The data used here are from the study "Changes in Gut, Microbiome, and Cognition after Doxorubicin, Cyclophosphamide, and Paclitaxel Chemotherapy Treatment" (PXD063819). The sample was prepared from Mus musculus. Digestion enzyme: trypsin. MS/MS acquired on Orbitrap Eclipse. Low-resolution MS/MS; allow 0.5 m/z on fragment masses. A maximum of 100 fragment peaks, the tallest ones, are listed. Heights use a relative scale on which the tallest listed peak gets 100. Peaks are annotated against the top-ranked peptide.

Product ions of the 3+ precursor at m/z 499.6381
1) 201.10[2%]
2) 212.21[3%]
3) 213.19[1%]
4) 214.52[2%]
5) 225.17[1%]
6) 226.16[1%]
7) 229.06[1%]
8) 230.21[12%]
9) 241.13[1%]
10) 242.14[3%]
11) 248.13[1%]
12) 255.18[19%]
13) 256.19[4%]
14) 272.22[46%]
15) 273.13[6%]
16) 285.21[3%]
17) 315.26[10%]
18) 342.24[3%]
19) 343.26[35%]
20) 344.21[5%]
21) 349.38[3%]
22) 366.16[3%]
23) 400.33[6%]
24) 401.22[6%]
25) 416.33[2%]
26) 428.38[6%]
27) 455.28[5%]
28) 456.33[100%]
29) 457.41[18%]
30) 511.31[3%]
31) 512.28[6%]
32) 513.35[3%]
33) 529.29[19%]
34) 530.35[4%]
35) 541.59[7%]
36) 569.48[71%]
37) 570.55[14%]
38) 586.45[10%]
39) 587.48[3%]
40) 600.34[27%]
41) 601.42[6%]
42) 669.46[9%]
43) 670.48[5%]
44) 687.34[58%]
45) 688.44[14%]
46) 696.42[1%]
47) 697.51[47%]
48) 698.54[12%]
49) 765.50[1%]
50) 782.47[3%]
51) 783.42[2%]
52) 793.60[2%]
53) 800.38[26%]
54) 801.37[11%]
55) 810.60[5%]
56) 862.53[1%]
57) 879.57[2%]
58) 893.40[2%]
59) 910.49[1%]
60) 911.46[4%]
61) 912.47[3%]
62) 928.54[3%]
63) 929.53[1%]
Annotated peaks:
y2-NH3	255.18
y2	272.22
a1	315.26
b1	343.26
y3	401.22
a2	428.38
b2	456.33
b2 isotope	457.41
y4-H2O	511.31
y4	529.29
y4 isotope	530.35
b3	569.48
b3 isotope	570.55
y5	600.34
y5 isotope	601.42
a4	669.46
y6	687.34
y6 isotope	688.44
b4	697.51
b4 isotope	698.54
y7-H2O	782.47
y7-H2O isotope	783.42
y7	800.38
y7 isotope	801.37
b5	810.60
b6-H2O	879.57
y8-NH3	911.46
y8-NH3 isotope	912.47
y8	928.54
y8 isotope	929.53
Sequence: [TMT6plex]-IIIQLSAQEPR [99%]
Modified residues: a TMT 6/10/11-plex tag on the N-terminus
Formula: C64[13C]4H118N17[15N]O19
Calculated monoisotopic mass: 1495.8925 Da
Share of listed intensity explained: 84%
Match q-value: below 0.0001
From protein: Alpha-mannosidase 2 (Man2a1, P27046)
Residues: 638-648
Observed mass: 1495.892 Da